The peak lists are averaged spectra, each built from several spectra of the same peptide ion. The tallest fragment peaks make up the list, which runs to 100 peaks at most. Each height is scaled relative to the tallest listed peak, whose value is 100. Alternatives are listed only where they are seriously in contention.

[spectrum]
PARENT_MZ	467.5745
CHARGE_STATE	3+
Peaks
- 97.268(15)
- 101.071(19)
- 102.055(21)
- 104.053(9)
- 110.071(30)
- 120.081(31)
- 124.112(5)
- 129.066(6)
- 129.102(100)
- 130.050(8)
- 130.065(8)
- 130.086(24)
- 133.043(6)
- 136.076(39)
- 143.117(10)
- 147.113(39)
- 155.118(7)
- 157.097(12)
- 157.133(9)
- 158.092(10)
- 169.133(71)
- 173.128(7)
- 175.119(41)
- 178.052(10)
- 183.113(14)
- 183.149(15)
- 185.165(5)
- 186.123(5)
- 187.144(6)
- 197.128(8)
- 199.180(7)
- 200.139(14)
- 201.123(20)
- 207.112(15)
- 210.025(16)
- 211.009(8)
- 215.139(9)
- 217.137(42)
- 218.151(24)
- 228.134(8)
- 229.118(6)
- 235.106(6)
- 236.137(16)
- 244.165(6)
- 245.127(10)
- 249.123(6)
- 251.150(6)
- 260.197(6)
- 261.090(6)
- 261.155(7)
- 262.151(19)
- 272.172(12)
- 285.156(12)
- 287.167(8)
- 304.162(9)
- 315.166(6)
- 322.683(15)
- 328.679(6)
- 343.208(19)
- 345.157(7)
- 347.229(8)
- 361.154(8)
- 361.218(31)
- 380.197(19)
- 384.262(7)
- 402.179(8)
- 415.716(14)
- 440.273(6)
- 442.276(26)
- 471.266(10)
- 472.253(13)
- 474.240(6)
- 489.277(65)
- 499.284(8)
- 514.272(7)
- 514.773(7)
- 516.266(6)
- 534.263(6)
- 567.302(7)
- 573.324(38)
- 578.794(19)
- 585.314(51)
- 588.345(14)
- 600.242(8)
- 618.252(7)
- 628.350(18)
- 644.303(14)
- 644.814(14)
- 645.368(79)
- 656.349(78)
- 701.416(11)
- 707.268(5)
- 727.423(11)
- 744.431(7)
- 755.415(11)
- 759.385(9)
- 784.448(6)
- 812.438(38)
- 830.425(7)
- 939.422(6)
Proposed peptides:
  C(cam)LAGSEPIPESLK [probable]
PTMs: carbamidomethylation on C1; Formula: C60H101N15O21S; Intensity explained: 17%; Cleavages seen: 7 of 12; Protein match: Uncharacterized protein YbiB (ybiB, P30177); Location: 281-293; Taxon: Escherichia coli; Residues whose order the peaks leave open: C1-A3, S5-E6, P7-I8, P9-E10
Identified fragments: 102.06 imm(E) | 129.10 y1-H2O | 130.09 y1-NH3 | 133.04 a1 | 147.11 y1 | 260.20 y2 | 287.17 y5²⁺ | 345.16 b3 | 347.23 y3 | 402.18 b4 | 573.32 y5 | 600.24 b6-H2O | 618.25 b6

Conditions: Species sampled: Escherichia coli. MS2 fragmentation method: HCD.